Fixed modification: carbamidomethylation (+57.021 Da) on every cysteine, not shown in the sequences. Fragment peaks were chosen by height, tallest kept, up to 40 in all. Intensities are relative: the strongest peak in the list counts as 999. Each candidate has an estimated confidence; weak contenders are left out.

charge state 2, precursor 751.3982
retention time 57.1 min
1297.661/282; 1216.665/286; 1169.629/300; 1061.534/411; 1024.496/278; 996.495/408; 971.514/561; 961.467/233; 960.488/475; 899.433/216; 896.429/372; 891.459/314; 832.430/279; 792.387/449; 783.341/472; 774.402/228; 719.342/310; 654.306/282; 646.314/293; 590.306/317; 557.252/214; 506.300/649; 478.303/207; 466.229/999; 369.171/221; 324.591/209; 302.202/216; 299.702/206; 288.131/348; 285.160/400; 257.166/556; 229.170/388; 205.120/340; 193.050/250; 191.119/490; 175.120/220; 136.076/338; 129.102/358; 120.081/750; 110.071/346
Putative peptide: KYTLPPGVDPTQVS
ID confidence: 0.90
Error: -0.4 ppm
Intensity explained: 32%
Cleavages seen: 6 of 13
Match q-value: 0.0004
Protein match: Heat shock protein beta-1 (HSPB1, P04792)
Protein positions: 141-154
Residues the ladder does not order: K1-L4, P6-V8, P10-T11, V13-S14
Assignments: 466.23 int. PPGVD, 506.30 b(4), 971.51 b(9), 996.50 y(10), 205.12 y(2), 136.08 immonium Y, 1169.63 b(11), 646.31 y(6), 1297.66 b(12), 899.43 y(9), 478.30 a(4)

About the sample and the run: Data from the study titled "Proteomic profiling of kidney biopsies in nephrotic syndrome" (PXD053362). Species: Homo sapiens. The sample: material: laser-microdissected kidney biopsy tissue (FFPE); clinical group: idiopathic nephrotic syndrome. Proteins were digested with trypsin. Data were collected with HCD fragmentation on Orbitrap Exploris 480.